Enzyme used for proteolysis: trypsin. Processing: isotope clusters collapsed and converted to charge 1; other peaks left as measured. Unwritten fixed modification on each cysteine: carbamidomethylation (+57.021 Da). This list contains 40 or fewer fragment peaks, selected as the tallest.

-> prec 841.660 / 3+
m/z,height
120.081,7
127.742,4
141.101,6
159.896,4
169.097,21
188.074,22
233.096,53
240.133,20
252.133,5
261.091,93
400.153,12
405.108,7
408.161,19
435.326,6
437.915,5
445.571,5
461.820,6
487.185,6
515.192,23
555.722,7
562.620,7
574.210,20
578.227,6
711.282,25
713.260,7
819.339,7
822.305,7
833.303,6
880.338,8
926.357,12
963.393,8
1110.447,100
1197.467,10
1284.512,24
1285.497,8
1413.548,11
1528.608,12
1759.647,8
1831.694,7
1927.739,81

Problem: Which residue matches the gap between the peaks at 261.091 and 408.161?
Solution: Peak-to-peak difference 147.070; matches phenylalanine (F), residue mass 147.068.

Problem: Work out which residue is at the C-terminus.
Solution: E = glutamate.

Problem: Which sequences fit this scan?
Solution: MEFSTPAACDESSPSSQHSSHDE [very strong, 99%]

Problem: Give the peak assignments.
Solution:
1110.447	y10
261.091	b2
1927.739	y18
233.096	a2
711.282	y6
1284.512	y12
515.192	internal PAACD
169.097	internal PA
240.133	internal PAA
574.210	y5
408.161	b3
1528.608	y14
400.153	y3
926.357	y8
1413.548	b13
1197.467	y11
880.338	y16++
1759.647	y16
405.108	internal CDE
555.722	y10++
120.081	immonium F
822.305	y7-NH3
578.227	b5-H2O
487.185	y4
141.101	internal PA-CO